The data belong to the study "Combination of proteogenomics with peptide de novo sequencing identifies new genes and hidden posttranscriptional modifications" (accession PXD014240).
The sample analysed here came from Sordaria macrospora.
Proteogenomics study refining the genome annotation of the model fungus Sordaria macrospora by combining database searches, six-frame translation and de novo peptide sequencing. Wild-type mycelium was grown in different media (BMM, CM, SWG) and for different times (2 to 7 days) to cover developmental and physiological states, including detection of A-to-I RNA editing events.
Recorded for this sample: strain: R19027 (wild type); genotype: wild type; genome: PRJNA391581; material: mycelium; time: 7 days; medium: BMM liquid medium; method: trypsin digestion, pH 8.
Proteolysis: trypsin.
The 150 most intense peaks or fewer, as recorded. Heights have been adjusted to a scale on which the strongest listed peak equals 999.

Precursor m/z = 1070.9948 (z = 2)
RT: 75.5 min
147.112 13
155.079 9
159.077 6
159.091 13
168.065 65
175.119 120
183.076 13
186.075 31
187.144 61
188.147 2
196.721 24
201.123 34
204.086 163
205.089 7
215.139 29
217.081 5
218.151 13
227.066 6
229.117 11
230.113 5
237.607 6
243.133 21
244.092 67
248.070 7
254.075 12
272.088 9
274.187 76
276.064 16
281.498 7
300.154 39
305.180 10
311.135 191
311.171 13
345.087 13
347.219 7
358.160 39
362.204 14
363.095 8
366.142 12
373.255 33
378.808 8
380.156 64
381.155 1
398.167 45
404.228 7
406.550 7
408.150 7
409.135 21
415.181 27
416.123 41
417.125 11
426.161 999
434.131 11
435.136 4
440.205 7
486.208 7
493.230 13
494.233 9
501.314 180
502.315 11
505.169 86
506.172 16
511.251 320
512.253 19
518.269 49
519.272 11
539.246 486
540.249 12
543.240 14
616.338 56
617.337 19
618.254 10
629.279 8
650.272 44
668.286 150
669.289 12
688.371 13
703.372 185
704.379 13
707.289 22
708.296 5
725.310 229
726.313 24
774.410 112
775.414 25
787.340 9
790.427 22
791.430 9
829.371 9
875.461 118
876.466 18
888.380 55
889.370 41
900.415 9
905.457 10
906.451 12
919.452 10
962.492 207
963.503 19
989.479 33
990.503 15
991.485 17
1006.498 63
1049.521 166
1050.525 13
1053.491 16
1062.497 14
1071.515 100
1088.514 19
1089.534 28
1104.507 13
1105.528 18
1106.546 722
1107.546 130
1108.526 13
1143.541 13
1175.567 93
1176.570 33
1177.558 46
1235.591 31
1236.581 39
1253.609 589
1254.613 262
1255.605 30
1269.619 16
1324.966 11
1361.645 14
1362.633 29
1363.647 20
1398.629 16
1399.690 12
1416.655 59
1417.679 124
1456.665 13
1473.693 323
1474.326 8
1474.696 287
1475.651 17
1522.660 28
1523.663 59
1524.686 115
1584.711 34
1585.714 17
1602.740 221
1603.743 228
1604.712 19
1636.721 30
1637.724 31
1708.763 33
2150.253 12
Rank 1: [Gln->pyro-Glu]-QAQDIEGYFGSSTASDQVVR [99%]
Modifications: cyclisation to pyroglutamate on the N-terminus | Chemical formula: C91H137N25O35 | Monoisotopic mass: 2139.9709 Da | Explained intensity: 75% | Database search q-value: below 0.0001 | Precursor neutral mass: 2139.975 Da
Identified fragments:
* 155.079 = a2+
* 159.077 = AS internal
* 175.119 = y1+
* 183.076 = b2+
* 201.123 = DI-CO internal
* 215.139 = IE-CO internal
* 229.117 = DI internal
* 243.133 = IE internal
* 244.092 = QD internal
* 274.187 = y2+
* 300.154 = IEG internal
* 311.135 = b3+
* 358.160 = DIE internal
* 373.255 = y3+
* 398.167 = a4+
* 408.150 = b4-H2O+
* 409.135 = b4-NH3+
* 415.181 = DIEG internal
* 426.161 = b4+
* 501.314 = y4+
* 502.315 = y4+ 13C
* 511.251 = a5+
* 512.253 = a5+ 13C
* 539.246 = b5+
* 540.249 = b5+ 13C
* 616.338 = y5+
* 617.337 = y5+ 13C
* 650.272 = b6-H2O+
* 668.286 = b6+
* 669.289 = b6+ 13C
* 703.372 = y6+
* 704.379 = y6+ 13C
* 725.310 = b7+
* 726.313 = b7+ 13C
* 774.410 = y7+
* 775.414 = y7+ 13C
* 875.461 = y8+
* 876.466 = y8+ 13C
* 888.380 = b8+
* 962.492 = y9+
* 963.503 = y9+ 13C
* 1049.521 = y10+
* 1050.525 = y10+ 13C
* 1106.546 = y11+
* 1107.546 = y11+ 13C
* 1235.591 = y12-H2O+
* 1236.581 = y12-NH3+
* 1253.609 = y12+
* 1254.613 = y12+ 13C
* 1255.605 = y12+ 13C2
* 1456.665 = y14-NH3+
* 1473.693 = y14+
* 1474.696 = y14+ 13C
* 1602.740 = y15+
* 1603.743 = y15+ 13C